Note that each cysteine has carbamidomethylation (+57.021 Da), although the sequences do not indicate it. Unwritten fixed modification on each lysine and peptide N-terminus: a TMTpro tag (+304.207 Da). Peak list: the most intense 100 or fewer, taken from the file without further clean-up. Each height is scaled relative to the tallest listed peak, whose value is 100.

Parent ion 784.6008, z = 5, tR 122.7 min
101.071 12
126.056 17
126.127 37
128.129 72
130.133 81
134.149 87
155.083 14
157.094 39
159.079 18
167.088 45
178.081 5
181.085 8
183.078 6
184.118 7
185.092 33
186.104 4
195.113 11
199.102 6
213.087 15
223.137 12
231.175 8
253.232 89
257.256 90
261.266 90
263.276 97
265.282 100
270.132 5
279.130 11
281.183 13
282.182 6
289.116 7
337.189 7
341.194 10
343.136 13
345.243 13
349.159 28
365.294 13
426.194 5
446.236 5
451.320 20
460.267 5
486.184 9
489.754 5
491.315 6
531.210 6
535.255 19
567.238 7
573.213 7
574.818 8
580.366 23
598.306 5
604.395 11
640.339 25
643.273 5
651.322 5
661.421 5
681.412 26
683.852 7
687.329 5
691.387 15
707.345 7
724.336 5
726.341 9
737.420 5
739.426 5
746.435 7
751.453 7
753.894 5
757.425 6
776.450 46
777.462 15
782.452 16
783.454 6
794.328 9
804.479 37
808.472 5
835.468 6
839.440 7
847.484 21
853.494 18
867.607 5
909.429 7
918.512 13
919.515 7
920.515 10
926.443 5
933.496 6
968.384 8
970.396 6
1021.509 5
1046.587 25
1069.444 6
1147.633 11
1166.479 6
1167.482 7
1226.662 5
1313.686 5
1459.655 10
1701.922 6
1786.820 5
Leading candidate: ELSGLPSGPSVGSGPPPPPPGPPPPPVPTSSGSDDSASR (confidence 60%); alternatively something unlisted (confidence 40%)
Labelled peaks: 126.127 is tag reporter, 128.129 is tag reporter, 130.133 is tag reporter, 134.149 is tag reporter, 535.255 is y5, 691.387 is b4, 794.328 is y8, 804.479 is b5, 968.384 is y10, 1069.444 is y11, 1166.479 is y12, 1167.482 is y12 iso1, 1459.655 is y15

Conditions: Sample organism: Cricetulus griseus. The study examines how S-sulfocysteine, a cysteine derivative used in feeds, is taken up and metabolized by antibody-producing CHO-K1 GS cells during a fed-batch process. Cells fed cysteine or S-sulfocysteine were sampled over culture days for metabolomics and TMT-based proteomics. These runs are high-pH fractions of one TMT-multiplexed day-10 proteome sample. Recorded for this sample: run type: fraction series; strain: CHO-K1 GS; material: cells; extract: tryptic peptides, high pH reversed-phase fraction; fraction: fraction 2. The enzyme used for digestion was trypsin. Instrument: timsTOF Pro.